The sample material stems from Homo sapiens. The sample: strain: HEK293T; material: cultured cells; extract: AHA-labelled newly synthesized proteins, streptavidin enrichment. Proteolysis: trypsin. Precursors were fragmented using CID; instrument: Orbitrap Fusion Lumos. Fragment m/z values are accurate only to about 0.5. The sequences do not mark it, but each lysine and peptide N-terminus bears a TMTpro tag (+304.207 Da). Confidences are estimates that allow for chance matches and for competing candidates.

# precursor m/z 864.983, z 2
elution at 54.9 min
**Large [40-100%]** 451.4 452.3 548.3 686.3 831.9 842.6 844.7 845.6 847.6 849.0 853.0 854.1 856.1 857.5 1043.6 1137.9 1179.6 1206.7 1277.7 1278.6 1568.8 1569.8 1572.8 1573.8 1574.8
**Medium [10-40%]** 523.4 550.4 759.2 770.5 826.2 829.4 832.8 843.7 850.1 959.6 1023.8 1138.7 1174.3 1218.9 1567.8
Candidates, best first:
1. FAYWSGYVK: 0.99
PTMs: only the fixed ones
Elemental formula: C73[13C]14H123N13[15N]4O19
Protein: Nucleoporin NUP188 (NUP188, Q5SRE5)
Protein positions: 1072-1080
Peak identities: [(451.4, "y1+"), (550.4, "y2+"), (770.5, "y4+"), (857.5, "y5+"), (1043.6, "y6+"), (1206.7, "y7+"), (1277.7, "y8+"), (523.4, "b2+"), (686.3, "b3+"), (959.6, "b5+"), (1179.6, "b7+"), (1278.6, "b8+"), (856.1, "prec-H2O++")]